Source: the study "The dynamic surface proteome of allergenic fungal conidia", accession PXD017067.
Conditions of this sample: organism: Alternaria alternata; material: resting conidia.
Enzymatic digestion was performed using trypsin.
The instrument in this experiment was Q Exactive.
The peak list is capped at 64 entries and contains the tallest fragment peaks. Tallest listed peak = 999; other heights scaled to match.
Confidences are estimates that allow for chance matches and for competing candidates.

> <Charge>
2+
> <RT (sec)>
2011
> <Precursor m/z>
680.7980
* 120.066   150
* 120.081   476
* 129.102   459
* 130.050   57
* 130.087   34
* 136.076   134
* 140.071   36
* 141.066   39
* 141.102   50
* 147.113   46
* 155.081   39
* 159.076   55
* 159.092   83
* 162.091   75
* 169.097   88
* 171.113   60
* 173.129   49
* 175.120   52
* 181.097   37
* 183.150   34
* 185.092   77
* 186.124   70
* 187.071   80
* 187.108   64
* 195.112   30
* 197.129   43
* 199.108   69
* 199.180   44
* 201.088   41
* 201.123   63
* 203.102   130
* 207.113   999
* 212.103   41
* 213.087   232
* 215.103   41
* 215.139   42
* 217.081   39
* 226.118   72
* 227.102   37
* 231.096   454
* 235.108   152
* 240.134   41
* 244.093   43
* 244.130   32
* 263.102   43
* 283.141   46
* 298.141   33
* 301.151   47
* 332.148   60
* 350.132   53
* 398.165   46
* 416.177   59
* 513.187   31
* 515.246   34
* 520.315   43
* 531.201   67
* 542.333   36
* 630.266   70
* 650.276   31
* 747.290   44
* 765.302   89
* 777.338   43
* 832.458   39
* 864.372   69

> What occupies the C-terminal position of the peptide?
It is threonine (T).

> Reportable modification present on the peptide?
Negative.

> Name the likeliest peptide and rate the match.
#1 SFDDGKDVFTET (98%)

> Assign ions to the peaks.
120.066 (y1), 120.081 (imm(F)), 186.124 (GK internal), 187.108 (DV-28 internal), 207.113 (a2), 215.103 (DV internal), 231.096 (y2-18), 235.108 (b2), 244.130 (KD internal), 263.102 (FD internal), 301.151 (DGK internal), 332.148 (y3-18), 350.132 (b3), 416.177 (DDGK internal), 650.276 (b6), 747.290 (b7-18), 765.302 (b7), 864.372 (b8)

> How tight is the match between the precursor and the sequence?
Computed m/z 680.7988, giving -1.2 ppm error.

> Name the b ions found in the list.
b2, b3, b6, b7 and b8.